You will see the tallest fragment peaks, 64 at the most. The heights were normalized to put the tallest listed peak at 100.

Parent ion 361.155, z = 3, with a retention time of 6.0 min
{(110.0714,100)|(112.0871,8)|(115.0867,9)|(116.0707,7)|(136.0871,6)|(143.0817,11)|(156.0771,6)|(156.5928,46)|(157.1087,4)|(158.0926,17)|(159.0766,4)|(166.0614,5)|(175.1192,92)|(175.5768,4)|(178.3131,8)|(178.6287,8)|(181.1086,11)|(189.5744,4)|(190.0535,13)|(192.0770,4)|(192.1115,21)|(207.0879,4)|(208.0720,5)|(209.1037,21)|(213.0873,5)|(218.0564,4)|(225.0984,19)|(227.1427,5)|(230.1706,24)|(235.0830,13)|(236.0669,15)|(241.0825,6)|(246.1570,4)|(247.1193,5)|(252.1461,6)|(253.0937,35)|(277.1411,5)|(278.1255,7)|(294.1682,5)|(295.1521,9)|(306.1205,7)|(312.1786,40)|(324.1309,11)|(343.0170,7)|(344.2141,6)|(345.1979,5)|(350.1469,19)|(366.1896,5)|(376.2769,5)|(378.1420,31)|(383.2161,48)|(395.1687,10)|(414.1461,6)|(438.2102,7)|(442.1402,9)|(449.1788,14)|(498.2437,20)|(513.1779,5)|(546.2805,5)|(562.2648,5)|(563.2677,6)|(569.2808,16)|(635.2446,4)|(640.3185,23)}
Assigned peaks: {"175.1192": "y1", "312.1786": "y2", "156.5928": "y2++", "383.2161": "y3", "192.1115": "y3++", "498.2437": "y4", "569.2808": "y5", "640.3185": "y6", "190.0535": "b1", "442.1402": "b3", "513.1779": "b4", "157.1087": "y1-H2O", "158.0926": "y1-NH3", "294.1682": "y2-H2O", "295.1521": "y2-NH3", "366.1896": "y3-NH3", "241.0825": "b2-CH4SO", "378.1420": "b3-CH4SO", "449.1788": "b4-CH4SO", "635.2446": "b6-CH4SO", "414.1461": "a3", "115.0867": "internal AA-CO", "143.0817": "internal AA", "181.1086": "internal HA-CO", "209.1037": "internal HA", "225.0984": "internal DH-CO", "253.0937": "internal DH", "324.1309": "internal DHA", "395.1687": "internal DHAA", "110.0714": "immonium H", "112.0871": "immonium R-NH3"}
Proposed sequence: [Acetyl]-M[Oxidation]DHAADAHR
Match confidence: confident
Modifications: acetylation on the N-terminus and oxidation on M1 | Elemental formula: C42H64N16O16S | Monoisotopic mass: 1080.4407 Da | Bonds covered: 7 of 8 | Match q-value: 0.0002 | Neutral mass: 1080.443 Da | Residues the ladder does not order: D2-H3

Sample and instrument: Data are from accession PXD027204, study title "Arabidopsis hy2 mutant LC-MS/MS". Sample species: Arabidopsis thaliana. Conditions of this sample: strain: Col-4; material: seedlings; genotype: wild type; medium: half-strength Murashige and Skoog, 1% sucrose, agar; fraction: 5. The digestion used trypsin. The instrument was Orbitrap Fusion Lumos, and the fragmentation method was HCD.